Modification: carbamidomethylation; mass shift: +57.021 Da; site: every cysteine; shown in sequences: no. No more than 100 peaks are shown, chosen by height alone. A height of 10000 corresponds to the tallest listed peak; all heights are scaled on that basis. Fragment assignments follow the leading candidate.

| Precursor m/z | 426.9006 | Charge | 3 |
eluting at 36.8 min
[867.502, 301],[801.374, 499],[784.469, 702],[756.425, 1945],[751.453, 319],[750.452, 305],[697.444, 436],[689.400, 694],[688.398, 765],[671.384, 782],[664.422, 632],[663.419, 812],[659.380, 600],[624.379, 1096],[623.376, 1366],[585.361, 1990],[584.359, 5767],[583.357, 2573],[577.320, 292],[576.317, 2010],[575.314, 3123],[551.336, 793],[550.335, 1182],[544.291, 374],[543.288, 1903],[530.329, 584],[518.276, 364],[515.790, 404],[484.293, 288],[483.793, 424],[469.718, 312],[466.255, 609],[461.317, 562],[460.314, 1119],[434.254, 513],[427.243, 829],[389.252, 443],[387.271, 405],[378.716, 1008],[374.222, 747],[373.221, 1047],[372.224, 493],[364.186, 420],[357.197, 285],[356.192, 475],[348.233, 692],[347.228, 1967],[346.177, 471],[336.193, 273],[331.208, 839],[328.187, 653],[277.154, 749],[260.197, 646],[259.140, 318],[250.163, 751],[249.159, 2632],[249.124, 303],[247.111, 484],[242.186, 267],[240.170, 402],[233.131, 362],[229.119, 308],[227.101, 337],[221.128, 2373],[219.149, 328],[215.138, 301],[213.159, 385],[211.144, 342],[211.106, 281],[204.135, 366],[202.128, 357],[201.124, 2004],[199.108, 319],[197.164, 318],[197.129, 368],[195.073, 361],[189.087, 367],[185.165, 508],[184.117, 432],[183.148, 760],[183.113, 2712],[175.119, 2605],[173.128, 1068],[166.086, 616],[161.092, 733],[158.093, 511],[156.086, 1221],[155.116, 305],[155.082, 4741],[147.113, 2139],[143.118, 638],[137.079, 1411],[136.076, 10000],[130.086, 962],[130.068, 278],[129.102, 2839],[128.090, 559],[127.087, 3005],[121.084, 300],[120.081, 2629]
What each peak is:
m/z 175.119: y1 +R
m/z 331.208: y3 +GV
m/z 543.288: y5 +PD
m/z 671.384: y6 +K
m/z 336.193: y6^2
m/z 784.469: y7 +I
m/z 466.255: y8^2 +M[+15.9949]
m/z 515.790: y9^2 +V
m/z 249.124: b2 +TF
m/z 158.093: y1-17
m/z 867.502: y8-64
m/z 434.254: y8-64^2
m/z 483.793: y9-64^2
m/z 221.128: a2
m/z 120.081: imm(F)
m/z 121.084: imm(F) isotope
m/z 484.293: y9-64^2 isotope
m/z 544.291: y5 isotope
Peptide matches:
#1 TFVM[+15.9949]IKPDGVR 0.99
Calculated mass: 1277.6802 Da
Error: -0.2 ppm
Bond coverage: 7 of 10
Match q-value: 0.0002
Order not shown by the fragments: T1-F2, P7-D8, G9-V10

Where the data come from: Experimental condition: organism: Metallosphaera javensis; material: whole cells; treatment: none (host monoculture). Digestion: trypsin. Instrument used: Orbitrap Exploris 480. Fragmentation used: HCD.